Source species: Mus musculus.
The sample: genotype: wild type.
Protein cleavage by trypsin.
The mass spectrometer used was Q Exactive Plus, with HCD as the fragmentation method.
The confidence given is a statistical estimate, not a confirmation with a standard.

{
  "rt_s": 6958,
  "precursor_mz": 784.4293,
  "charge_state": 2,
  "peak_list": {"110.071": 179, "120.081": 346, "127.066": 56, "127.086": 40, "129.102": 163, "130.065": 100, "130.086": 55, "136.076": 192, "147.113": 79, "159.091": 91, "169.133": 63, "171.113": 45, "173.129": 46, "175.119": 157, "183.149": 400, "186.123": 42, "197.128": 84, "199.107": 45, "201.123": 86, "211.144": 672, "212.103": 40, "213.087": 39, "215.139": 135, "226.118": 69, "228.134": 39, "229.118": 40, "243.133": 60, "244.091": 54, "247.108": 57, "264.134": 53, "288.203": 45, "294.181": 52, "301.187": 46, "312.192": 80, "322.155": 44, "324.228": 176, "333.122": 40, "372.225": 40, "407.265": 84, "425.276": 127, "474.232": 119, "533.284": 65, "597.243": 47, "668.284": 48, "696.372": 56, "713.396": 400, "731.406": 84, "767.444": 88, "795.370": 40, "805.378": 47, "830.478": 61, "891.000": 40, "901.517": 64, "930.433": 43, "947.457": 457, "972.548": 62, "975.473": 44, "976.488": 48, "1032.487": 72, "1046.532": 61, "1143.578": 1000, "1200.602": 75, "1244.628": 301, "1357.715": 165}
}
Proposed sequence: PLITPVPTSENPFR
Conf.: 99%
Other contenders: n/a
Formula: C72H114N18O21
Calculated mass: 1566.8406 Da
Intensity explained: 62%
Cleavages seen: 7 of 13
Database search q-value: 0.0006
Protein: Guanine nucleotide-binding protein G(I)/G(S)/G(O) subunit gamma-3 (Gng3, P63216)
Residues: 53-66
Species: Mus musculus
Observed mass: 1566.844 Da
Peptide ends: one end was not made by the enzyme
Fragment assignments: imm(F) 120.081 | internal PV-28 169.133 | internal TP-28 171.113 | y1 175.119 | a2 183.149 | internal PV 197.128 | internal TP 199.107 | b2 211.144 | internal NP 212.103 | internal IT 215.139 | internal EN 244.091 | internal PVP 294.181 | internal ITP 312.192 | b3 324.228 | b4-18 407.265 | b4 425.276 | y8(2+) 474.232 | y4 533.284 | y8-17 930.433 | y8 947.457 | y9 1046.532 | y10 1143.578 | y11 1244.628 | y12 1357.715